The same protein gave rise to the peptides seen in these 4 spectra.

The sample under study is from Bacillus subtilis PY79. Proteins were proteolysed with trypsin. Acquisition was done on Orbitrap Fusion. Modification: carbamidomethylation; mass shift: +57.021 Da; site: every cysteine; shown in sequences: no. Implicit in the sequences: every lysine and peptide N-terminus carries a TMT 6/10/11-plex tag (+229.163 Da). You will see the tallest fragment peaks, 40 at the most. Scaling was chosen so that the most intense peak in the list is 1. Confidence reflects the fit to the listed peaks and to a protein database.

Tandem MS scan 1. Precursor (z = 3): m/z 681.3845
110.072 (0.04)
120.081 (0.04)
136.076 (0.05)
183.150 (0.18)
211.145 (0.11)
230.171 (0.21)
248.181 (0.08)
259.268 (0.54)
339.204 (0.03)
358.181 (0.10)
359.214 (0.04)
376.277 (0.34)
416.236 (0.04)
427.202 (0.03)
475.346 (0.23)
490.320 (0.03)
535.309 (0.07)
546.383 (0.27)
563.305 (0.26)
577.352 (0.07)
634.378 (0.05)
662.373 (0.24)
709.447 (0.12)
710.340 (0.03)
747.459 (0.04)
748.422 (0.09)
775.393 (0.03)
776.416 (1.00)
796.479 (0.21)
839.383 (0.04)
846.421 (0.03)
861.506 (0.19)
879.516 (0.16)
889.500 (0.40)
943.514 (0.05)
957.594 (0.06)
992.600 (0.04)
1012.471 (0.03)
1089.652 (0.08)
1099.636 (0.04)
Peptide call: EGFVNIPIM(+15.99)SYAVK
How sure: confident, 99%
Could also be: none found
Annotated peaks: 776.416 = b(5), 889.500 = b(6), 376.277 = y(1), 546.383 = y(3), 563.305 = b(3), 662.373 = b(4), 475.346 = y(2), 230.171 = cleaved tag, 796.479 = y(5), 861.506 = a(6), 183.150 = internal IP-CO, 879.516 = y(6)-CH4SO, 709.447 = y(4), 211.145 = internal IP, 358.181 = internal PIM(+15.99), 748.422 = a(5), 1089.652 = y(8)-CH4SO, 535.309 = a(3), 943.514 = y(6), 634.378 = a(4), 136.076 = Imm-Y, 992.600 = y(7)-CH4SO, 1099.636 = b(8), 416.236 = b(2), 359.214 = b(1), 120.081 = Imm-F

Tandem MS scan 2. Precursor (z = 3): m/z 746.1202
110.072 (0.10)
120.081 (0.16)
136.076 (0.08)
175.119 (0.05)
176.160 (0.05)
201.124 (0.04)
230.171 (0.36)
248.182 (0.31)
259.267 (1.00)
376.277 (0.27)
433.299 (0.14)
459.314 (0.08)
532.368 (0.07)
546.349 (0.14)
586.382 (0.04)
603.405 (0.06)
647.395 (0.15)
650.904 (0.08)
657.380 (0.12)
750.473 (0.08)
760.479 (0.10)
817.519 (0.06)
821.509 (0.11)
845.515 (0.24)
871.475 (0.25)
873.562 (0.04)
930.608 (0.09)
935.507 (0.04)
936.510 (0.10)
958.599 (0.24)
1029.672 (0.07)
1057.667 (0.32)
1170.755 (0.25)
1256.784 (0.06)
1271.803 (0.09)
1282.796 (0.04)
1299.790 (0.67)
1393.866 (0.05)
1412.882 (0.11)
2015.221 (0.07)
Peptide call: EKEIVLEILTSM(+15.99)K
How sure: confident, 99%
Could also be: none found
Annotated peaks: 1299.790 = b(7), 230.171 = cleaved tag, 1057.667 = b(5), 376.277 = y(1), 1170.755 = b(6), 958.599 = b(4), 845.515 = b(3), 647.395 = y(4)-CH4SO, 546.349 = y(3)-CH4SO, 1412.882 = b(8), 760.479 = y(5)-CH4SO, 930.608 = a(4), 1271.803 = a(7), 459.314 = y(2)-CH4SO, 1029.672 = a(5), 817.519 = a(3), 873.562 = y(6)-CH4SO

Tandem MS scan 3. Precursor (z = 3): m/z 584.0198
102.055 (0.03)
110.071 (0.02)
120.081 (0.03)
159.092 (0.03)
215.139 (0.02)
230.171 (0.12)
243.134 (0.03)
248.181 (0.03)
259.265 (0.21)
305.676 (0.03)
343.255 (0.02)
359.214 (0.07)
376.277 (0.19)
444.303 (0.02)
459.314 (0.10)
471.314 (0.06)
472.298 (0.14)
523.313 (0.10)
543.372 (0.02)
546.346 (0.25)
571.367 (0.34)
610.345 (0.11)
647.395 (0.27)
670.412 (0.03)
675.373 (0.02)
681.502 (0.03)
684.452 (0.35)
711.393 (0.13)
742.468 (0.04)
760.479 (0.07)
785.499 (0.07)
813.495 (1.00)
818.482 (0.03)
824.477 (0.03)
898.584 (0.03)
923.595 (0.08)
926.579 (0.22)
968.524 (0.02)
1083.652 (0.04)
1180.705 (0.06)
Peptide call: EIVLEILTSM(+15.99)K
How sure: confident, 99%
Could also be: none found
Annotated peaks: 813.495 = b(5), 684.452 = b(4), 571.367 = b(3), 647.395 = y(4)-CH4SO, 546.346 = y(3)-CH4SO, 926.579 = b(6), 376.277 = y(1), 472.298 = b(2), 711.393 = y(4), 230.171 = cleaved tag, 610.345 = y(3), 459.314 = y(2)-CH4SO, 523.313 = y(2), 760.479 = y(5)-CH4SO, 785.499 = a(5), 359.214 = b(1), 102.055 = Imm-E, 824.477 = y(5), 305.676 = y(3)(2+), 898.584 = a(6), 243.134 = internal LE, 215.139 = internal LT, 444.303 = a(2), 543.372 = a(3)

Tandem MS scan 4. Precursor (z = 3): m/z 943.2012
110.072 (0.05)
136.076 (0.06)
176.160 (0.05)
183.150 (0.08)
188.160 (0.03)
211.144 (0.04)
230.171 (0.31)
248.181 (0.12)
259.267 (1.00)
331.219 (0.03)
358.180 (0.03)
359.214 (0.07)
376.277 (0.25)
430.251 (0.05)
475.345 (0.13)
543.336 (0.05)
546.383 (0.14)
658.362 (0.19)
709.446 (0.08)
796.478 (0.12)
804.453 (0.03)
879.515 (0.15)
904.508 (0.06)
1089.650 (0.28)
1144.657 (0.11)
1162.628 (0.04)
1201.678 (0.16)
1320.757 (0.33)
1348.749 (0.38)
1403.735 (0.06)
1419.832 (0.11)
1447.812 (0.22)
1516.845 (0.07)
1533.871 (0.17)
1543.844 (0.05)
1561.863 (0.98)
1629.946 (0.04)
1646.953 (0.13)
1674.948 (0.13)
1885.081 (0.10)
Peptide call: EALDKEGFVNIPIM(+15.99)SYAVK
How sure: confident, 99%
Could also be: none found
Annotated peaks: 1561.863 = b(10), 1348.749 = b(8), 1320.757 = a(8), 230.171 = cleaved tag, 1089.650 = y(8)-CH4SO, 376.277 = y(1), 1447.812 = b(9), 658.362 = b(4), 1533.871 = a(10), 1201.678 = b(7), 879.515 = y(6)-CH4SO, 546.383 = y(3), 1674.948 = b(11), 475.345 = y(2), 1646.953 = a(11), 796.478 = y(5), 1419.832 = a(9), 1144.657 = b(6), 1885.081 = b(13), 183.150 = internal IP-CO, 709.446 = y(4), 359.214 = b(1), 136.076 = Imm-Y, 543.336 = b(3), 430.251 = b(2), 1543.844 = b(10)-H2O, 211.144 = internal IP, 331.219 = a(1), 358.180 = internal PIM(+15.99)

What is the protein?
Delta-aminolevulinic acid dehydratase (hemB, P30950).

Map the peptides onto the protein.
EALDKEGFVNIPIMSYAVK (177-195), EGFVNIPIMSYAVK (182-195), EKEIVLEILTSMK (291-303), EIVLEILTSMK (293-303).

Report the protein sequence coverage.
Coverage: 32 of 324 residues, 10%.